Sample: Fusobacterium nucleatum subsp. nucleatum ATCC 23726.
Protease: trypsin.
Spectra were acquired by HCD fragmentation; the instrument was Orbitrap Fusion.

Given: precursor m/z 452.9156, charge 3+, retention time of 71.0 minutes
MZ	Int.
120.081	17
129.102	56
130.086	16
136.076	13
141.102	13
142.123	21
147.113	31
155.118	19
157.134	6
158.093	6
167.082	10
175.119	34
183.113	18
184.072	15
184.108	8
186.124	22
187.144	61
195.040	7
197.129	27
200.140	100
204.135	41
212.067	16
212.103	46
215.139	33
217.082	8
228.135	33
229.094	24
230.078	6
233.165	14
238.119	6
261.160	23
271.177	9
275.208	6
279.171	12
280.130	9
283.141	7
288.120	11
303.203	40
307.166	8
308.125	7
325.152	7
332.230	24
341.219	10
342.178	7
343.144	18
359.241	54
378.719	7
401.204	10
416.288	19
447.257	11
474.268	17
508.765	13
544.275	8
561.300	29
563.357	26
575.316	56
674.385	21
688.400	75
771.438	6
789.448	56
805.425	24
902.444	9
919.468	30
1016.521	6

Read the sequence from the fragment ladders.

The precursor ion (m/z 452.9156, charge 3+) has a neutral mass of 1355.725 Da.

y ladder, starting at 19.018 for water plus a proton, read from the C-terminus:
y1 147.113: +128.095 = K
y2 275.208: +128.095 = K
y3 332.230: +57.022 = G
y4 447.257: +115.027 = D
y5 561.300: +114.043 = N
y6 674.385: +113.085 = L/I
y7 805.425: +131.040 = M
y8 919.468: +114.043 = N
y9 1016.521: +97.053 = P
Intact peptide (MH+) less the final y ion: 340.21 = residues not identified by this step

Start at 1.007 (a proton) and follow the b series from the N-terminus:
b2 228.135: +227.128 = maybe A + R, or L/I + N, or Q + V; order not shown
b3 341.219: +113.084 = L/I

From these steps alone: {227.128}LPNMLNDGKK. L is written for L/I.

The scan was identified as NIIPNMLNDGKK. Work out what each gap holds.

NI weighs 227.127, for the gap of 227.128.
Whole peptide: calculated 1355.723 Da, measured 1355.725.

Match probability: 0.99
Peaks accounted for: {"y1+": 147.113, "y2+": 275.208, "y3+": 332.230, "y4+": 447.257, "y5+": 561.300, "y6+": 674.385, "y7+": 805.425, "y8+": 919.468, "y9+": 1016.521, "y9++": 508.765, "b2+": 228.135, "b3+": 341.219, "y1-H2O+": 129.102, "y1-NH3+": 130.086, "y5-NH3+": 544.275, "y8-NH3+": 902.444, "a2+": 200.140, "int(PNM)": 343.144}
Probably co-isolated: ITLTDAIR (2+), giving y1+ 175.119, b2+ 215.139, y3+ 359.241, y4+ 474.268, y5+ 575.316, y6+ 688.400, y7+ 789.448